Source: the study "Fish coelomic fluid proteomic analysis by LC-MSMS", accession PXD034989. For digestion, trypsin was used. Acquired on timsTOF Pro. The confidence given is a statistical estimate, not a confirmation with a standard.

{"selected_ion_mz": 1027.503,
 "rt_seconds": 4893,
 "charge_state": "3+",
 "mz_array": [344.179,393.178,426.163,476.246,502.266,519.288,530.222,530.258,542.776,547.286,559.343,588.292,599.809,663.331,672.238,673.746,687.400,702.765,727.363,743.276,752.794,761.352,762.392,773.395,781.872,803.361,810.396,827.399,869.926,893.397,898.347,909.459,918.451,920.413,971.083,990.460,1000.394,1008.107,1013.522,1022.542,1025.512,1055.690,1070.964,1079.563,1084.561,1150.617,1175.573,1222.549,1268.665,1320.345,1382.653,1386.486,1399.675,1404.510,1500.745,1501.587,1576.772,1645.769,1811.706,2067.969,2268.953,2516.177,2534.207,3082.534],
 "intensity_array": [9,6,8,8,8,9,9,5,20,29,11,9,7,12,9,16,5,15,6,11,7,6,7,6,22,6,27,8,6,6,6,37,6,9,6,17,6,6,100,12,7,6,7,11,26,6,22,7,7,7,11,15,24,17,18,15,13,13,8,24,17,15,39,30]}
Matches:
* SFLQAPM(ox)EGVVLETYGSGNAPDNQADLLK: 90%
Elemental formula: C134H210N34O47S | Theoretical neutral mass: 3079.4808 Da | Intensity explained: 47% | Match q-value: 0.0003 | Neutral mass: 3079.487 Da | Residues whose order the peaks leave open: S1-Q4, P6-E8, G9-V11, L12-T14, G16-G18, P21-N23, A25-K29
Ions assigned:
559.34 → y5
687.40 → y6
1013.52 → y9
1084.56 → y10
599.81 → y11²⁺
1399.68 → y14
781.87 → y15²⁺
2534.21 → y24
476.25 → b4
547.29 → b5
920.41 → b8
1175.57 → b11
2067.97 → b20
1382.65 → y14-NH3
1645.77 → y16-H2O
2516.18 → y24-H2O
530.26 → b5-NH3
1500.75 → b14-H2O
519.29 → a5
344.18 → int. LET
530.22 → int. PM(ox)EGV
Probable co-eluting peptide: HDTGC(cam)TAGGGADNMGVFYDAGLVFETNTAK/3 at m/z 1026.12, with y6 663.33, b6 672.24, b7 743.28, y7 810.40, y8 909.46, y9 1022.54, y10 1079.56, b18 1811.71